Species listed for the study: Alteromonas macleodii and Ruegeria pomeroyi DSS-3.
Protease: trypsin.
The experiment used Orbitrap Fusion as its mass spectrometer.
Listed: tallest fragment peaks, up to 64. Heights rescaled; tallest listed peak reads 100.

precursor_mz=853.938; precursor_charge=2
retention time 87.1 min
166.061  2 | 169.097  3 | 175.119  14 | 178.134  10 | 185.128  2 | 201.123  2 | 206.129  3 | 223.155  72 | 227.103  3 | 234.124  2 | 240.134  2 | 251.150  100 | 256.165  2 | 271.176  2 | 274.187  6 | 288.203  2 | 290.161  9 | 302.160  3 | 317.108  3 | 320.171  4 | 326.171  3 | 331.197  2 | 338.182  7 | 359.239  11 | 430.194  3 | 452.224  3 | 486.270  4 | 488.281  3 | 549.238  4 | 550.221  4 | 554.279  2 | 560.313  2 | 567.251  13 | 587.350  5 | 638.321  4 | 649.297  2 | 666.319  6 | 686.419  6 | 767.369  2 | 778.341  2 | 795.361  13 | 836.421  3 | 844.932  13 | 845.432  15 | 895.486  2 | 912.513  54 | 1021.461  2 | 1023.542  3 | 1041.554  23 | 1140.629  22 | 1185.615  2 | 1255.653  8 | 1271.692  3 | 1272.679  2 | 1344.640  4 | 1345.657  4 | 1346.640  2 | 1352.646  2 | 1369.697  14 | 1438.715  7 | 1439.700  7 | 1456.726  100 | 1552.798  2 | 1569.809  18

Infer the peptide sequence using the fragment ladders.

At charge 2+, a precursor m/z of 853.938 gives a neutral mass of 1705.861 Da.

The y ions, taken from the C-terminus, build up from water plus a proton (19.018):
y1 175.119: +156.101 = R
y2 288.203: +113.084 = L/I
y3 359.239: +71.036 = A
y4 488.281: +129.042 = E
y5 587.350: +99.069 = V
y6 686.419: +99.069 = V
y8 912.513: +226.094 = a gap consistent with E + P
y9 1041.554: +129.041 = E
y10 1140.629: +99.075 = V
y11 1255.653: +115.024 = D
y12 1369.697: +114.044 = N
y13 1456.726: +87.029 = S
y14 1569.809: +113.083 = L/I
From the end of the y ladder to the whole peptide (MH+): 137.06 = H

b ladder from the N-terminus, baseline proton = 1.007:
b2 251.150: +250.143 = a gap consistent with H + L/I
b3 338.182: +87.032 = S
b4 452.224: +114.042 = N
b5 567.251: +115.027 = D
b6 666.319: +99.068 = V
b7 795.361: +129.042 = E
b9 1021.461: +226.100 = a gap consistent with E + P

Together the steps give HLSNDVE<gap 226.100>VVEALR, with each open stretch written as its mass. L = Leu or Ile.

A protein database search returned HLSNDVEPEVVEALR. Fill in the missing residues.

226.100 Da is PE, whose residues add up to 226.095.
Peptide mass: 1705.864 Da (calculated).

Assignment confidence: 99%
Fragment assignments: {"b2": 251.150, "y13": 1456.726, "a2": 223.155, "y8": 912.513, "y9": 1041.554, "y10": 1140.629, "y14": 1569.809, "p-NH3^2": 845.432, "y1": 175.119, "y12": 1369.697, "b5": 567.251, "b7": 795.361, "p-H2O^2": 844.932, "y3": 359.239, "y11": 1255.653, "y13-H2O": 1438.715, "y13-NH3": 1439.700, "b3": 338.182, "b6": 666.319, "y6": 686.419, "y5": 587.350, "a6": 638.321, "b5-H2O": 549.238, "b3-H2O": 320.171, "b5-NH3": 550.221, "b4": 452.224, "internal EP": 227.103, "internal VEP": 326.171, "y4": 488.281, "y9-H2O": 1023.542, "internal SND": 317.108, "internal LSND": 430.194, "internal PEVVE": 554.279, "internal LS": 201.123, "y2": 288.203, "b6-NH3": 649.297, "y8-NH3": 895.486, "b9": 1021.461, "y2-NH3": 271.176, "internal AL": 185.128, "b7-NH3": 778.341, "a7": 767.369}